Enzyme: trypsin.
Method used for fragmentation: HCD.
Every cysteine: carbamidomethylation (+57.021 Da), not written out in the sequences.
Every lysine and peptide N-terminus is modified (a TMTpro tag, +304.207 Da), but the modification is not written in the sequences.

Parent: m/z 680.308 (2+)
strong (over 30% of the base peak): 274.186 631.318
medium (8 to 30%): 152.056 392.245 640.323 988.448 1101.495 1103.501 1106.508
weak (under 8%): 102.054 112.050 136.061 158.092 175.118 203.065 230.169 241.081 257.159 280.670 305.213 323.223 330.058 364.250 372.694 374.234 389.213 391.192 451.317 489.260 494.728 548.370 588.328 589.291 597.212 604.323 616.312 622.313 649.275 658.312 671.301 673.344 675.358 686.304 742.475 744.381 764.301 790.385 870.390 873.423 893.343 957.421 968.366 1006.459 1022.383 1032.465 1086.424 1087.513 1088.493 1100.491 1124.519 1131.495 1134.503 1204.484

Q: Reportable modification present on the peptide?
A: Yes, specifically phosphorylation on S4.

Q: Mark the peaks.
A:
102.05 → E immonium
158.09 → y1-NH3
175.12 → y1
257.16 → y2-NH3
274.19 → y2
305.21 → cleaved tag
364.25 → a1
389.21 → y3
392.25 → b1
589.29 → y5
604.32 → b3
631.32 → parent-H3PO4^2+
658.31 → y6-H3PO4
671.30 → parent-H2O^2+
673.34 → b4-H3PO4
744.38 → b5-H3PO4
870.39 → y8-H3PO4
873.42 → b6-H3PO4
968.37 → y8
988.45 → b7-H3PO4
1086.42 → b7
1087.51 → b8-H3PO4

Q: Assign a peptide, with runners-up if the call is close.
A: SPDS[Phospho]AEDVR - 0.99